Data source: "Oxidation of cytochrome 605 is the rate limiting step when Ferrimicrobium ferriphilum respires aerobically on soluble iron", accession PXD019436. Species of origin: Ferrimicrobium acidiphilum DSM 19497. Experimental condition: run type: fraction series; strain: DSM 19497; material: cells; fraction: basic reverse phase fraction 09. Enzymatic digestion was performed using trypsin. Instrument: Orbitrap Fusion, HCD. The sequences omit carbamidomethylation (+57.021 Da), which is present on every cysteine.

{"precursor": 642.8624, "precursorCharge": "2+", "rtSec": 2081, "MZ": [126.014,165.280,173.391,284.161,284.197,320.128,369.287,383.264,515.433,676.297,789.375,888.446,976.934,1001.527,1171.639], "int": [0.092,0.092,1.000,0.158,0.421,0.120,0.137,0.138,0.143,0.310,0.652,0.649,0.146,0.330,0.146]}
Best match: LGLLVIDEEQR, near certain, 99%
Elemental formula: C56H97N15O19; Monoisotopic mass: 1283.7085 Da; Precursor error: +1.3 ppm; Explained intensity: 58%; Backbone bonds with an ion: 5 of 10; Source protein: Transcription-repair-coupling factor (mfd, A0A0D8FXS6); Protein positions: 706-716; Precursor neutral mass: 1283.710 Da; Stretches of unproven order: G2-L3, D7-R11
Explained peaks: 676.297 y(5), 789.375 y(6), 888.446 y(7), 1001.527 y(8), 1171.639 y(10), 284.197 b(3), 383.264 int(GLLV)